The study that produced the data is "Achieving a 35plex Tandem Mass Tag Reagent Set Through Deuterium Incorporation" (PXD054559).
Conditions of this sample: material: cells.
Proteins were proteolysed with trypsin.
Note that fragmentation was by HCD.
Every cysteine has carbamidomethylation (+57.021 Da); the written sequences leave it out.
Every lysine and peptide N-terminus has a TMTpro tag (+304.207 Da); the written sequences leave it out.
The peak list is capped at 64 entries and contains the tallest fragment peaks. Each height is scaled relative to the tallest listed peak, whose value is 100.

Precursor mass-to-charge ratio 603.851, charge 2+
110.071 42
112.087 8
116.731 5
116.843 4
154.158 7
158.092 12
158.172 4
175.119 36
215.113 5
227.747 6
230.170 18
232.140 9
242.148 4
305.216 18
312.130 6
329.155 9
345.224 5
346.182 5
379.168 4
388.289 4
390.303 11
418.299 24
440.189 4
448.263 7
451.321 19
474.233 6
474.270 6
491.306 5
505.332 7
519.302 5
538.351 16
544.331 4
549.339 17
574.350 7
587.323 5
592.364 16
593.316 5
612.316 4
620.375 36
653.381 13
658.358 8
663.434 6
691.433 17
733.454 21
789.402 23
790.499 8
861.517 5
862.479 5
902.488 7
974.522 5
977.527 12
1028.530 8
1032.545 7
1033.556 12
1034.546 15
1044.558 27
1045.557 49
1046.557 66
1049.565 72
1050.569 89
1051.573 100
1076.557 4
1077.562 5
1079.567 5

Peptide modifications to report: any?
None.

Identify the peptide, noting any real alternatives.
  LMAIQNGR | 0.99

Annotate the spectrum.
175.12 [y1] | 232.14 [y2] | 346.18 [y3] | 587.32 [y5] | 658.36 [y6] | 789.40 [y7] | 418.30 [b1] | 549.34 [b2] | 620.38 [b3] | 733.45 [b4] | 861.52 [b5] | 158.09 [y1-NH3] | 215.11 [y2-NH3] | 329.16 [y3-NH3] | 390.30 [a1] | 112.09 [imm. R-NH3] | 305.22 [intact tag]

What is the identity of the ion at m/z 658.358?
m/z 658.358: y6, the last 6 residues (AIQNGR), charge 1+.